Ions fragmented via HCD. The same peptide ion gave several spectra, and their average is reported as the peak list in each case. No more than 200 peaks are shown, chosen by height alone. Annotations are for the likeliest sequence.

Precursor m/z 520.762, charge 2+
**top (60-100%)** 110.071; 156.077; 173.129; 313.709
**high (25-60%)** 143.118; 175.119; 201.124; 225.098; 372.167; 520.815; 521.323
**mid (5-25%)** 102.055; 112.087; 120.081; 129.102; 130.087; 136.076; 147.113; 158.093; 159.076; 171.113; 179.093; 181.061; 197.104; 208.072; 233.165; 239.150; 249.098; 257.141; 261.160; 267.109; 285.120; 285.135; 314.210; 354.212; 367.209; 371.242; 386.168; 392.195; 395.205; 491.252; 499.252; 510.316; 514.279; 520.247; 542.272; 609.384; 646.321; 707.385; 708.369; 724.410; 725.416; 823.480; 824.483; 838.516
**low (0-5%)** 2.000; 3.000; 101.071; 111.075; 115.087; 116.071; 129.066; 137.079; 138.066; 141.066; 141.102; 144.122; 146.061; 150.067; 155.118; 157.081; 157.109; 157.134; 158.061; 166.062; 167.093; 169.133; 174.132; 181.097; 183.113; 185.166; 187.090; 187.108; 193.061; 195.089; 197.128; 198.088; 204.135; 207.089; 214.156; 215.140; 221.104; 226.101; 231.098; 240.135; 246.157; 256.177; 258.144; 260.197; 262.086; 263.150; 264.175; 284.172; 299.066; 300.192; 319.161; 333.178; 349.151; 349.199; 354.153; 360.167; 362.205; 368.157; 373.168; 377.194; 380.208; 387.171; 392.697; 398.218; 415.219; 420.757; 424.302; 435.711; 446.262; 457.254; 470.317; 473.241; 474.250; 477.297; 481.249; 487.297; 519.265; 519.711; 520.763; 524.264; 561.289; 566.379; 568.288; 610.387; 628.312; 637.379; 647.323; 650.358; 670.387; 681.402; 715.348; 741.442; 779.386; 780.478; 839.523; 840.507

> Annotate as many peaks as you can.
mz,ion
102.06,imm(E)
110.07,imm(H)
111.08,imm(H) isotope
120.08,imm(F)
138.07,y1-H2O
143.12,a2
144.12,a2 isotope
156.08,y1
157.08,y1 isotope
171.11,b2
240.14,b3-H2O
267.11,y2-H2O
285.12,y2
354.15,internal SHF-H2O
362.21,internal FIT
367.21,a4
368.16,y3-H2O
372.17,internal SHF
373.17,internal SHF isotope
377.19,b4-H2O
386.17,y3
387.17,y3 isotope
392.20,y6++
392.70,y6++ isotope
395.21,b4
398.22,internal HFI
435.71,y7++
481.25,y4-H2O
491.25,internal FITE
499.25,y4
514.28,a5
520.76,precursor++
524.26,b5-H2O
542.27,b5
628.31,y5-H2O
646.32,y5
647.32,y5 isotope

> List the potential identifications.
1) GISHFITEH, 99%